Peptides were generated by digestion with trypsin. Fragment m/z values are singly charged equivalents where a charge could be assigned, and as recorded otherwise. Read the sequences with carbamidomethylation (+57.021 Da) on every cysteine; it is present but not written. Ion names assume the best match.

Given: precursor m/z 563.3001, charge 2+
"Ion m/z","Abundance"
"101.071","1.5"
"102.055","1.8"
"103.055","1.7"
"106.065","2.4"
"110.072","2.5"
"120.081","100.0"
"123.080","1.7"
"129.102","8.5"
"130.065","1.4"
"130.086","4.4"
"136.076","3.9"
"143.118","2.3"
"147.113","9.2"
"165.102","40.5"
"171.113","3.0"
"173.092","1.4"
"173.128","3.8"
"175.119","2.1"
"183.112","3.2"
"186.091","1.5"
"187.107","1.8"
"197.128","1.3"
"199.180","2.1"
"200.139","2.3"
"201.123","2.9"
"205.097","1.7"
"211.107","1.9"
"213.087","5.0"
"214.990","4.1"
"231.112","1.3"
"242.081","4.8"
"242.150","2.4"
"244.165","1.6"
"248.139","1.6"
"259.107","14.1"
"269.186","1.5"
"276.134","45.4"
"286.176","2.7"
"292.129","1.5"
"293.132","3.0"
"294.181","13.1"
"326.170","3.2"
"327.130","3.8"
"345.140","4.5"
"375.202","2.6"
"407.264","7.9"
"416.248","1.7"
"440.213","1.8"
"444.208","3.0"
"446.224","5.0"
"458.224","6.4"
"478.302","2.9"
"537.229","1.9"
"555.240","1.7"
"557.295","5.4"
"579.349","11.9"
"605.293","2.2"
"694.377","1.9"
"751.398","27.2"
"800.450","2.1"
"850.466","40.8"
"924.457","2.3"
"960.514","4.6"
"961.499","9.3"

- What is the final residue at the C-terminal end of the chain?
  Lysine (K)

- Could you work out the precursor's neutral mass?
  Multiplying (m/z − 1.00728) by 2 gives a neutral mass of 1124.586 Da.

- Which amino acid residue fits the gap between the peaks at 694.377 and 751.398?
  Here the gap is 57.021, a match for glycine (G) with its residue mass of 57.021.

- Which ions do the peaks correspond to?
  147.113 = y1 +K | 294.181 = y2 +F | 407.264 = y3 +L | 478.302 = y4 +A | 579.349 = y5 +T | 694.377 = y6 +D | 751.398 = y7 +G | 850.466 = y8 +V | 276.134 = b2 +FQ | 375.202 = b3 +V | 129.102 = y1-H2O | 130.086 = y1-NH3 | 960.514 = y9-H2O | 961.499 = y9-NH3 | 259.107 = b2-NH3 | 248.139 = a2 | 173.092 = TA internal | 286.176 = TAL internal | 345.140 = GDTA internal | 101.071 = Imm-Q | 120.081 = Imm-F

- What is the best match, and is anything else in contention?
  FQVGDTALFK
Match confidence: 99%

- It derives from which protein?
  Early nodulin-like protein 2 isoform X1 (LOC104228765, A0A1U7WY53, Nicotiana sylvestris), residues 51 to 60; number of other genes with the same peptide: 2.

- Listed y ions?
  y1, y2, y3, y4, y5, y6, y7 and y8.

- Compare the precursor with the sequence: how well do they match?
  Theory gives m/z 563.3006; the error is then -0.9 ppm.